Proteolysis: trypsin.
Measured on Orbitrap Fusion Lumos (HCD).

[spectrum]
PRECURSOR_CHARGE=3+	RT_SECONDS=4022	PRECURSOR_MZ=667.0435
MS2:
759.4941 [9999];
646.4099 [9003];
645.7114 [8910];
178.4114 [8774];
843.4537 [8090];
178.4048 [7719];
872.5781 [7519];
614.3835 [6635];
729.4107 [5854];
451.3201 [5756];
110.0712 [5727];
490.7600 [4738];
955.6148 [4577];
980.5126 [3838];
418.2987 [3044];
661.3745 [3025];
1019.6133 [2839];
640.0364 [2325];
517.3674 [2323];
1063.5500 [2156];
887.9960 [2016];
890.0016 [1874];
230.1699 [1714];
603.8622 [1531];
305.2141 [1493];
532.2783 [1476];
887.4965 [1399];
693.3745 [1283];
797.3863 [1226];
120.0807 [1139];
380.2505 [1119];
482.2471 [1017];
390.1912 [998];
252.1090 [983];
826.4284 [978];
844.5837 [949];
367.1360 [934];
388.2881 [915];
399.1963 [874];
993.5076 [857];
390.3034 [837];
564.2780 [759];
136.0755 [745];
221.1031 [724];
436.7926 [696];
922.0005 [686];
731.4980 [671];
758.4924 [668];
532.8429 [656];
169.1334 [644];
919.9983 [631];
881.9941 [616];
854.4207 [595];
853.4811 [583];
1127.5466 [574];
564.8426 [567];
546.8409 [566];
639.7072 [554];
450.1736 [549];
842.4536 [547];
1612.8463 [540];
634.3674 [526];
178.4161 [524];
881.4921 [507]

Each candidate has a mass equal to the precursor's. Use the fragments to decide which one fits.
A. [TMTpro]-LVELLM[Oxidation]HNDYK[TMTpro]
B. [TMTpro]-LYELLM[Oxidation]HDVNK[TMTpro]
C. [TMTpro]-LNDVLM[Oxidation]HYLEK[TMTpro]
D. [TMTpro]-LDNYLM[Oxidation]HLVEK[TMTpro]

A

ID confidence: firm, 99%
Peak assignments: imm H at 110.07; imm Y at 136.08; internal HN at 252.11; whole tag at 305.21; internal HND at 367.14; a1 at 390.30; b1 at 418.30; y1 at 451.32; y5-NH3²⁺ at 482.25; y5²⁺ at 490.76; b2 at 517.37; y6-CH4SO²⁺ at 532.28; y6²⁺ at 564.28; y2 at 614.38; precursor-CH4SO³⁺ at 645.71; b3 at 646.41; precursor-NH3³⁺ at 661.37; b9²⁺ at 693.37; y3 at 729.41; a4 at 731.50; b4 at 759.49; y4-NH3 at 826.43; y4 at 843.45; a5 at 844.58; b5 at 872.58; b6-CH4SO at 955.61; y5 at 980.51; b6 at 1019.61; y6-CH4SO at 1063.55; y6 at 1127.55